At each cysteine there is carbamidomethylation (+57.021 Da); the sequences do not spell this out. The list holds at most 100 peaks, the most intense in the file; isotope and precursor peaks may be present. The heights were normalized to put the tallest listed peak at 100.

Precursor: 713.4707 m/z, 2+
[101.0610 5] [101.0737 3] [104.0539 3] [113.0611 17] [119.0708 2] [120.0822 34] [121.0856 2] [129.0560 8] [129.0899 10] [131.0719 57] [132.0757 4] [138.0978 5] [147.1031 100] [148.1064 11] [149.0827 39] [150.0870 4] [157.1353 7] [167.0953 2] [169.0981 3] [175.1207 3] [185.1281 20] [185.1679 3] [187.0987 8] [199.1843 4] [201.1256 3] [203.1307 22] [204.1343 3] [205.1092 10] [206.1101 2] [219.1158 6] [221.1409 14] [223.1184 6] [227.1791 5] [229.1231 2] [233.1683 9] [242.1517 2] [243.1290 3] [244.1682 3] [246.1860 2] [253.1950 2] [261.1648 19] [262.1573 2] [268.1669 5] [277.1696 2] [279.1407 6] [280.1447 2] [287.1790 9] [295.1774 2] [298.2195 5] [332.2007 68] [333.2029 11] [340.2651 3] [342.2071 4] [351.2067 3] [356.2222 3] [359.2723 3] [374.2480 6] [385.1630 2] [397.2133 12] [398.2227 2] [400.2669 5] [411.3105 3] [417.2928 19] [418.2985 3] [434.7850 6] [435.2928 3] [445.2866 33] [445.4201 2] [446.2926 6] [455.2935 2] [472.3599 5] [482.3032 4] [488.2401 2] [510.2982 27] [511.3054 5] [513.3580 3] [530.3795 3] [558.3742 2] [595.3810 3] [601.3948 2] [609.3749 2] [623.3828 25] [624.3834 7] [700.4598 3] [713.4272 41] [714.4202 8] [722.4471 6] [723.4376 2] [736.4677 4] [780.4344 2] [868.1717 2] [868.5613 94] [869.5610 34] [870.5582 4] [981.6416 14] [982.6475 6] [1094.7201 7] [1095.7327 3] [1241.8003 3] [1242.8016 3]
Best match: LAFLIPAVELIVK
Posterior probability: 0.99
Modified residues: none; Monoisotopic mass: 1424.9007 Da; Explained intensity: 48%; Backbone bonds with an ion: 9 of 12; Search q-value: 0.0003; From protein: ATP-dependent RNA helicase DDX18 (DDX18, Q9NVP1); Residues: 231-243; Protein's organism: Homo sapiens; Observed mass: 1424.927 Da; Peptide ends: one end was not made by the enzyme; Stretches of unproven order: L1-A2, P6-A7, V12-K13
Interpreted peaks: 868.56 = y8 | 332.20 = b3 | 120.08 = imm F | 869.56 = y8 isotope | 445.29 = b4 | 510.30 = int. PAVEL | 623.38 = int. PAVELI | 185.13 = b2 | 417.29 = a4 | 981.64 = y9 | 397.21 = int. PAVE | 333.20 = b3 isotope | 157.14 = a2 | 624.38 = int. PAVELI isotope | 1094.72 = y10 | 446.29 = b4 isotope | 982.65 = y9 isotope | 434.79 = y8++ | 374.25 = int. FLI | 268.17 = int. PAV | 472.36 = y4 | 511.31 = int. PAVEL isotope | 870.56 = y8 2nd isotope | 342.21 = int. VEL | 530.38 = a5 | 418.30 = a4 isotope | 1241.80 = y11 | 359.27 = y3 | 1242.80 = y11 isotope | 356.22 = int. ELI | 1095.73 = y10 isotope | 700.46 = y6 | 601.39 = y5 | 558.37 = b5 | 121.09 = imm F isotope | 246.19 = y2 | 455.29 = int. VELI

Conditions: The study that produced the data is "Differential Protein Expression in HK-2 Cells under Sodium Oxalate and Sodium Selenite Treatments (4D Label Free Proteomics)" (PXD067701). The sample is from Homo sapiens. The peptides come from proteins digested with trypsin. Spectra were recorded on Q Exactive using HCD fragmentation.